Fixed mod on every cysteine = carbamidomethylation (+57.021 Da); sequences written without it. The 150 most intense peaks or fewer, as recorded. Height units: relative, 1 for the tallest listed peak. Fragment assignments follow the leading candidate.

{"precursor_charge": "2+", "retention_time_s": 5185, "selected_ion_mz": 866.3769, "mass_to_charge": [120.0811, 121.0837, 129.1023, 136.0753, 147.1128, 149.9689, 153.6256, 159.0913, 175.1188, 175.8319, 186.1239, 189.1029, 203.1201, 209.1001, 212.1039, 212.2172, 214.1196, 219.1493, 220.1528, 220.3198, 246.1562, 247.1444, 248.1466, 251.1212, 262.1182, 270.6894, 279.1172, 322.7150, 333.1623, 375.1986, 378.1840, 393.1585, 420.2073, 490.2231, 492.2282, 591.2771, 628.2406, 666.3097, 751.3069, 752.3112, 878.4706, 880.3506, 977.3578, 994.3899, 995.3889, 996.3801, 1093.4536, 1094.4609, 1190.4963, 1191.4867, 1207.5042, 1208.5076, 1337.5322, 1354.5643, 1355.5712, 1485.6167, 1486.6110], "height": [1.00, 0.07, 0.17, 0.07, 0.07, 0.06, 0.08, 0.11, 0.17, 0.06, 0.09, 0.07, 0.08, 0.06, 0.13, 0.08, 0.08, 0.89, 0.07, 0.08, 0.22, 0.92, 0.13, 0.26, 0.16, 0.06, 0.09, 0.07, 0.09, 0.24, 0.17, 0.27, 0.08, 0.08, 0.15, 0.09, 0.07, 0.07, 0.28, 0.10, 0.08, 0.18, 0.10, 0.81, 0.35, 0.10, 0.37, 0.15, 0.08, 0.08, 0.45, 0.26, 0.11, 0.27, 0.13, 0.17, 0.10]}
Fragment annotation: 175.12 is y1 +R | 246.16 is y2 +A | 375.20 is y3 +E | 490.22 is y4 +D | 591.28 is y5 +T | 751.31 is y6 +C | 880.35 is y7 +E | 994.39 is y8 +N | 1093.45 is y9 +V | 1207.50 is y10 +N | 1354.56 is y11 +F | 1485.62 is y12 +M | 247.14 is b2 +FV | 378.18 is b3 +M | 977.36 is y8-NH3 | 1190.50 is y10-NH3 | 1337.53 is y11-NH3 | 219.15 is a2 | 186.12 is NV-CO internal | 214.12 is NV internal | 251.12 is MF-CO internal | 262.12 is FN internal | 279.12 is MF internal | 393.16 is MFN internal | 492.23 is VMFN internal | 120.08 is imm F | 121.08 is imm F isotope | 220.15 is a2 isotope | 248.15 is b2 isotope | 752.31 is y6 isotope | 995.39 is y8 isotope | 1094.46 is y9 isotope | 1208.51 is y10 isotope | 1355.57 is y11 isotope | 1486.61 is y12 isotope
Ranked matches: {"FVMFNVNECTDEAR": "almost certain, 99%"}
Theoretical neutral mass: 1730.7392 Da; Explained intensity: 83%; Cleavages seen: 12 of 13; Measured neutral mass: 1730.739 Da

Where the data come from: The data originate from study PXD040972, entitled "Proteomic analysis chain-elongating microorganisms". Sample conditions: organism: Clostridium kluyveri-dominated enrichment culture; material: cell pellet; medium: mineral medium. The digestion used trypsin. Note that the data were acquired on Q Exactive with HCD fragmentation.